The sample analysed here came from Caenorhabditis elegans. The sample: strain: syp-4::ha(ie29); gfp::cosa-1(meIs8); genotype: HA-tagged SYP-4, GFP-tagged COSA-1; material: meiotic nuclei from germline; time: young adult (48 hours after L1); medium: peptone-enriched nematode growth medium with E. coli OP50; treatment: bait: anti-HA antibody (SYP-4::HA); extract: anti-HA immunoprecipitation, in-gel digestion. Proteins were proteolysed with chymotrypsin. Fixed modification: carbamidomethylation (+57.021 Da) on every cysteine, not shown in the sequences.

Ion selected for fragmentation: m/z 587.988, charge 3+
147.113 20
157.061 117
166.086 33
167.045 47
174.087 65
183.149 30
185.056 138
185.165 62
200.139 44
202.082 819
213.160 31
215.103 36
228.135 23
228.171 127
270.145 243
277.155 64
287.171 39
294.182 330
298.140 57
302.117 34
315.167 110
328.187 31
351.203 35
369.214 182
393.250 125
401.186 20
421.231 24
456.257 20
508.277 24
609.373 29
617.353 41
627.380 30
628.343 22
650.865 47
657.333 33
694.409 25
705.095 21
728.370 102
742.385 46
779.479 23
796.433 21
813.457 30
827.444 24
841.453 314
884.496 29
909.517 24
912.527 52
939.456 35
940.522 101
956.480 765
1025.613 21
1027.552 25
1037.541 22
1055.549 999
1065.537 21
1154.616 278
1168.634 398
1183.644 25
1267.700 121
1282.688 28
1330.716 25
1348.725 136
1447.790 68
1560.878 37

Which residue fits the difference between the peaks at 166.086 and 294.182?
A gap of 128.096 fits lysine (K), residue mass 128.095.

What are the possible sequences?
{"SNIVDLARATNVDVKF": 0.99}

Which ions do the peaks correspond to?
166.086 y1, 174.087 a2, 185.056 b2-NH3, 202.082 b2, 277.155 y2-NH3, 287.171 a3, 294.182 y2, 298.140 b3-NH3, 315.167 b3, 328.187 internal-IVD, 393.250 y3, 456.257 internal-DLAR, 508.277 y4, 617.353 y11++, 912.527 a9, 940.522 b9, 1330.716 y12-H2O, 1348.725 y12, 1447.790 y13, 1560.878 y14

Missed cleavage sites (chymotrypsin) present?
Yes: after L6 (1 in all).

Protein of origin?
Succinate--CoA ligase [ADP-forming] subunit beta, mitochondrial (suca-1, P53588), residues 416 to 431.